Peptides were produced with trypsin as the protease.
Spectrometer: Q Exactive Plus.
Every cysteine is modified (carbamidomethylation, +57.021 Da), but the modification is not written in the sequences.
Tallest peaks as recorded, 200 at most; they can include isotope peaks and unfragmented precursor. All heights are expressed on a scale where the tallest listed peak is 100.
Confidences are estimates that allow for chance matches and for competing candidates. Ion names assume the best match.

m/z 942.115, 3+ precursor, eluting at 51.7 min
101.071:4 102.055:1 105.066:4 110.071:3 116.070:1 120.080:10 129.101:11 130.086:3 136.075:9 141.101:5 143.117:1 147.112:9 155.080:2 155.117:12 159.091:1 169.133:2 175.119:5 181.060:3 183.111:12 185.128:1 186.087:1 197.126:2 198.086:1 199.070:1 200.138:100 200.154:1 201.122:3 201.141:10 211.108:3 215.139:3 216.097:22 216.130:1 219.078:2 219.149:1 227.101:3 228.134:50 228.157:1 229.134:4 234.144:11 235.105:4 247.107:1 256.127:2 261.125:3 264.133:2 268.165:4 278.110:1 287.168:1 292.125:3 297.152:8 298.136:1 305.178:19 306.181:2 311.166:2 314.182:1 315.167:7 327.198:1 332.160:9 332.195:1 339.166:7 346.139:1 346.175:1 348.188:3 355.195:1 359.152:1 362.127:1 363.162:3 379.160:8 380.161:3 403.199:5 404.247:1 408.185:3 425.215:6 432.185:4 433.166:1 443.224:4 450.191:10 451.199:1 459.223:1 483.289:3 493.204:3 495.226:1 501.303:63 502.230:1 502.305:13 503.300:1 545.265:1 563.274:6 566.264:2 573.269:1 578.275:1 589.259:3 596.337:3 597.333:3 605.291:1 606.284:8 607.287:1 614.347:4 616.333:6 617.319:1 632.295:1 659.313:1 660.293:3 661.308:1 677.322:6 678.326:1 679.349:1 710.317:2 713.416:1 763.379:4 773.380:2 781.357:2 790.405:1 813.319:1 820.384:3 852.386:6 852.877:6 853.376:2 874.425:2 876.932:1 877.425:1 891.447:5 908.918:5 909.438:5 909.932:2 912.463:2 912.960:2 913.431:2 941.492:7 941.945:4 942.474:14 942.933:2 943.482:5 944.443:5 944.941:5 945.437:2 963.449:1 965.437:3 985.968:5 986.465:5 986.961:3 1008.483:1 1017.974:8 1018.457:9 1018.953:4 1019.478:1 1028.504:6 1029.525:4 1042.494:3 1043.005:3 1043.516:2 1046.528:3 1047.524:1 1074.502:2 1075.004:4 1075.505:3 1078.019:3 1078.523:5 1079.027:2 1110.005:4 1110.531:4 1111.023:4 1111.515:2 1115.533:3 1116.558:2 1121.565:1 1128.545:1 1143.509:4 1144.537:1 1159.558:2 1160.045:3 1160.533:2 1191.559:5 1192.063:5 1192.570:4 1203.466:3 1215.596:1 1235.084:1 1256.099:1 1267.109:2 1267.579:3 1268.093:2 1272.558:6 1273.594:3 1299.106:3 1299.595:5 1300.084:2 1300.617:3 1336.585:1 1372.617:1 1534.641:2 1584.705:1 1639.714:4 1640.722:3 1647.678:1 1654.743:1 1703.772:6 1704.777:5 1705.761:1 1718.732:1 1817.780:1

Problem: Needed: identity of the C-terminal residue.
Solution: It is lysine (K).

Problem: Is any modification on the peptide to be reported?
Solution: Yes, oxidation on M8 and oxidation on M12.

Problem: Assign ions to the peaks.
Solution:
101.071,immonium Q
102.055,immonium E
110.071,immonium H
120.080,immonium F
129.101,y1-H2O
130.086,y1-NH3
136.075,immonium Y
147.112,y1
169.133,int(PV-CO)
183.111,int(IS-H2O)
185.128,int(AI)
197.126,int(PV)
198.086,int(SQ-H2O)
200.138,a2
201.122,int(IS)
201.141,a2 13C
211.108,b2-NH3
216.097,int(SQ)
216.130,y2-H2O
219.078,int(M(ox)A)
228.134,b2
234.144,y2
261.125,int(IM(ox))
268.165,int(PVA)
287.168,a3
297.152,b3-H2O
298.136,b3-NH3
305.178,y3
306.181,y3 13C
315.167,b3
332.160,int(AIM(ox))
348.188,int(YAI)
355.195,int(PVAS)
379.160,int(SQY)
380.161,int(SQY) 13C
403.199,int(AIM(ox)A)
404.247,y4
425.215,b4-H2O
443.224,b4
459.223,int(FDPV)
483.289,y5-H2O
495.226,int(YAIM(ox))
501.303,y5
502.305,y5 13C
563.274,y10-H2O²⁺
589.259,b5-NH3
606.284,b5
607.287,b5 13C
616.333,y6
659.313,b6-H2O
660.293,b6-NH3
677.322,b6
678.326,b6 13C
773.380,b7-NH3
790.405,b7
820.384,y15-CH4SO²⁺
852.386,y15²⁺
874.425,y8-NH3
876.932,y16-CH4SO²⁺
891.447,y8
908.918,y16²⁺
944.443,y17²⁺
944.941,y17²⁺ 13C
945.437,y17²⁺ 13C2
985.968,y18-CH4SO²⁺
986.465,y18-CH4SO²⁺ 13C
986.961,y18-CH4SO²⁺ 13C2
1008.483,b9
1017.974,y18²⁺
1028.504,y9
1074.502,y19²⁺
1075.004,y19²⁺ 13C
1075.505,y19²⁺ 13C2
1078.019,y20-CH4SO²⁺
1078.523,y20-CH4SO²⁺ 13C
1079.027,y20-CH4SO²⁺ 13C2
1110.005,y20²⁺
1121.565,b10
1159.558,y21-CH4SO²⁺
1191.559,y21²⁺
1192.063,y21²⁺ 13C
1192.570,y21²⁺ 13C2
1267.109,y23-CH4SO²⁺
1272.558,y11
1299.106,y23²⁺
1703.772,y15
1704.777,y15 13C

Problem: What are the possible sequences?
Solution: NISQYAIM(ox)AIGM(ox)QVEDHQFDPVASK
How sure: 99%

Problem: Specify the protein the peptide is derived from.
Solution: Glutathione S-transferase F2 (GSTF2, P46422), residues 93 to 117 (not unique: other genes encoding it, 2).

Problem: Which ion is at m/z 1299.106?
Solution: For m/z 1299.106, the assignment is y23²⁺: the last 23 residues (SQYAIMAIGMQVEDHQFDPVASK), charge 2+.

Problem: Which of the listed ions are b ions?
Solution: b2, b3, b4, b5, b6, b7, b9 and b10.